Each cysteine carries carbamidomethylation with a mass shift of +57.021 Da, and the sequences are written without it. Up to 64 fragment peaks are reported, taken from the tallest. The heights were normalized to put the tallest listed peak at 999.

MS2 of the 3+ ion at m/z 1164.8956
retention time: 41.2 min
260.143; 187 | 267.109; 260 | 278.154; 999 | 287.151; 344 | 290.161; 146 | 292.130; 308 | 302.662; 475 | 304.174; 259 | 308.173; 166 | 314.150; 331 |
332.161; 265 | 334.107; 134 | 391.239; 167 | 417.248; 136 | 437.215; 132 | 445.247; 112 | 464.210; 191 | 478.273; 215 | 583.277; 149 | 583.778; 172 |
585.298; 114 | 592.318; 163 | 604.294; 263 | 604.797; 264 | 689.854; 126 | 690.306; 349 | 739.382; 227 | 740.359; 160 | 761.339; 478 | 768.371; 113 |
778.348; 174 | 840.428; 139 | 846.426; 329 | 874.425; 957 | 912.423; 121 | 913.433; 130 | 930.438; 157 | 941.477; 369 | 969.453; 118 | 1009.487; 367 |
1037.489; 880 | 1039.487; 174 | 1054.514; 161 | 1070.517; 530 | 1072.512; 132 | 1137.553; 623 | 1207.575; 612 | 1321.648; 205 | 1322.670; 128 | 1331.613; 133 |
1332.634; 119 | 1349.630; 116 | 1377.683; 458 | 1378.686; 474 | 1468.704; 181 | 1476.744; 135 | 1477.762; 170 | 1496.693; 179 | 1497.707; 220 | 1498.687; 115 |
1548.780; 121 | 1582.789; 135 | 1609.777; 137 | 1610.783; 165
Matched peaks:
y2-H2O 260.143
internal HE 267.109
y2 278.154
b2-NH3 287.151
internal YQ 292.130
b2 304.174
internal GIH 308.173
internal PSF-H2O 314.150
internal PSF 332.161
internal GM[Oxidation]E 334.107
y3 391.239
internal GIHE 437.215
internal PSFL 445.247
b3 464.210
y4 478.273
b9++ 583.277
b9++ iso1 583.778
y5 592.318
y10++ 604.294
y10++ iso1 604.797
b5 690.306
y6 739.382
b6 761.339
y7 840.428
a7 846.426
b7 874.425
y16++ 912.423
y8 941.477
a8 1009.487
b8 1037.489
y9 1070.517
y10 1207.575
b11-H2O 1331.613
b11 1349.630
y12 1377.683
y12 iso1 1378.686
a12 1468.704
y13 1476.744
b12 1496.693
b26-H2O++ 1497.707
b13 1609.777
b13 iso1 1610.783
Matches:
1) FRCPEALYQPSFLGM[Oxidation]EAVGIHETTFNSIMK as its M+3 isotope | 99%
Calculated mass: 3488.6567 Da
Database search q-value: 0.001
Organism: Echinococcus multilocularis
Neutral mass: 3491.665 Da (M+3 peak)

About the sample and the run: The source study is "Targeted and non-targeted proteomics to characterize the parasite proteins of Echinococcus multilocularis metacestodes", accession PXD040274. Sample organism: Echinococcus multilocularis. Sample conditions: material: metacestode vesicle tissue; method: nanoLC C18, Q Exactive, data-dependent label-free. The proteins had been digested by trypsin. Fragmentation technique: HCD.